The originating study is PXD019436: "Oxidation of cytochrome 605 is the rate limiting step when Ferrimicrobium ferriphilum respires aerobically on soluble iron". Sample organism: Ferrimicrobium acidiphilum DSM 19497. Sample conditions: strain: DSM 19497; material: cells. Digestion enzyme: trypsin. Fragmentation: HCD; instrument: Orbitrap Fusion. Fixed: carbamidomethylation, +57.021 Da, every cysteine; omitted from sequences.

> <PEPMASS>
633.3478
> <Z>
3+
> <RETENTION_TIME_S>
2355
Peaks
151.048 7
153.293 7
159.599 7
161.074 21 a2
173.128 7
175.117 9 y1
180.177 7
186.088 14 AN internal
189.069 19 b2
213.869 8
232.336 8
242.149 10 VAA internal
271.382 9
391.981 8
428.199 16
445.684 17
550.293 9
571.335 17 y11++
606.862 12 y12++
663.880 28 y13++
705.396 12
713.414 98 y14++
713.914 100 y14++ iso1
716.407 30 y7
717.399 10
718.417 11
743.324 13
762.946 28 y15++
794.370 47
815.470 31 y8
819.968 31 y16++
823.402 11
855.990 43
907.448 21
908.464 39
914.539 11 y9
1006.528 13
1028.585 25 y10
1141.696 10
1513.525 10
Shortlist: {"GMANVVNALNVVGDVAAKR": "99%"}
PTMs: none | Molecular formula: C80H140N26O25S | Calculated mass: 1897.0204 Da | Share of listed intensity explained: 58% | Organism: Ferrimicrobium acidiphilum | Observed mass: 1897.022 Da